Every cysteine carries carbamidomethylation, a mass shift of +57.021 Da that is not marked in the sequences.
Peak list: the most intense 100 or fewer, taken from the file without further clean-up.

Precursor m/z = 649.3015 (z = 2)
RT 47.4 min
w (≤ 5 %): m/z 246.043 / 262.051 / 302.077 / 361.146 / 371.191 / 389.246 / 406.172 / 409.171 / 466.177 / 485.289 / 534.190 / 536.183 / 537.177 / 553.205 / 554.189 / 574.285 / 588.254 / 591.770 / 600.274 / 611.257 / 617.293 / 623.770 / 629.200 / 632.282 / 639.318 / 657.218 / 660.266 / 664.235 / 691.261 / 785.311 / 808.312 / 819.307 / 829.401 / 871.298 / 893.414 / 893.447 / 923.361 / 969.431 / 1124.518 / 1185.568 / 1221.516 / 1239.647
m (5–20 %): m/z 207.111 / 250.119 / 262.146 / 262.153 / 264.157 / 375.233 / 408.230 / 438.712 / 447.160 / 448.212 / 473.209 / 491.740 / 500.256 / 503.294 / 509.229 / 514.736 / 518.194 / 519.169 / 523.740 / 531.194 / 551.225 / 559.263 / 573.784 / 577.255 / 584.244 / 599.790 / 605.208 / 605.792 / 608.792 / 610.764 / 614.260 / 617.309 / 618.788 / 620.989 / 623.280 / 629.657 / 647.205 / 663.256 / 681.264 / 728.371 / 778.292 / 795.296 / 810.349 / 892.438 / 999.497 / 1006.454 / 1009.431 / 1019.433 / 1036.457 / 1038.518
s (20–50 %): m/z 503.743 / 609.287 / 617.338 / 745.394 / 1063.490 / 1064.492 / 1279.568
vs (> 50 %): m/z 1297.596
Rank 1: SFGNM[+15.9949]QNQISR - firm
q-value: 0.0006 | Protein's organism: Flavobacterium johnsoniae | Neutral mass: 1296.588 Da | Specificity: one end was not made by the enzyme | Order not fixed by the main ion series: S10-R11
Matched peaks:
1297.596 precursor+
745.394 y6+
1063.490 y9+
617.338 y5+
503.743 y8++
1064.492 y9+ M+1
375.233 y3+
503.294 y4+
1036.457 b9+
207.111 a2+
523.740 y9-NH3++
892.438 y7+
1006.454 y8+
1019.433 b9-NH3+
778.292 b7-NH3+
605.792 y10++
573.784 y10-CH4SO++
262.153 y2+
999.497 y9-CH4SO+
681.264 b6+
728.371 y6-NH3+
663.256 b6-H2O+
795.296 b7+
553.205 b5+
574.285 y10-CH4SO++ M+1
664.235 b6-NH3+
536.183 b5-NH3+
893.447 y7+ M+1
485.289 y4-H2O+
406.172 b4+
466.177 int. FGNM[+15.9949]
923.361 b8+

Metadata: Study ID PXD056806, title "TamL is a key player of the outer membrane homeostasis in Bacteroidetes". The sample was sourced from Flavobacterium johnsoniae. Sample conditions: medium: CYE medium. Proteins were cut into peptides with trypsin. MS/MS acquired on timsTOF Pro.